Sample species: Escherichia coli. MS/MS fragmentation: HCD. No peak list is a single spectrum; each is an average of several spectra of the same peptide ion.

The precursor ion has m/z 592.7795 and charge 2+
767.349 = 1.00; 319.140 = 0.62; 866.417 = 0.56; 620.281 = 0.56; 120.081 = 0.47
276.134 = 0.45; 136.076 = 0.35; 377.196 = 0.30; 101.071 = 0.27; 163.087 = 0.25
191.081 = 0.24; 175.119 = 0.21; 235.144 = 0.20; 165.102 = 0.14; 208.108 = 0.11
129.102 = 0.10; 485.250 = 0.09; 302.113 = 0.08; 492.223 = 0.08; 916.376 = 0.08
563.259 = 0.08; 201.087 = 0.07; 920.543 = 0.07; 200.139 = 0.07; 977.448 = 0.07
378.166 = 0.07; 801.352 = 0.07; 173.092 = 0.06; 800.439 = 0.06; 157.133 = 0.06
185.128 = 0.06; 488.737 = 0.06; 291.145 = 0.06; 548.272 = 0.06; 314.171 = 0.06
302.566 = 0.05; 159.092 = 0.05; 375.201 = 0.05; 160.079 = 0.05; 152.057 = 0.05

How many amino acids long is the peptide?
Residue count: 10.

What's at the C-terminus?
It is arginine (R).

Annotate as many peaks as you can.
175.119 is y1, 377.196 is y3, 492.223 is y4, 563.259 is y5, 620.281 is y6, 767.349 is y7, 866.417 is y8, 191.081 is b1, 319.140 is b2, 977.448 is y9-NH3, 488.737 is y9-H2O++, 302.113 is b2-NH3, 163.087 is a1, 291.145 is a2, 276.134 is int(FGA), 375.201 is int(QVF), 101.071 is Imm-Q, 120.081 is Imm-F

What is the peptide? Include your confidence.
#1 [Carbamyl]-FQVFGADAMR 0.99

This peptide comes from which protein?
3-oxoacyl-[acyl-carrier-protein] synthase 1 (fabB, P0A953), residues 112 to 121.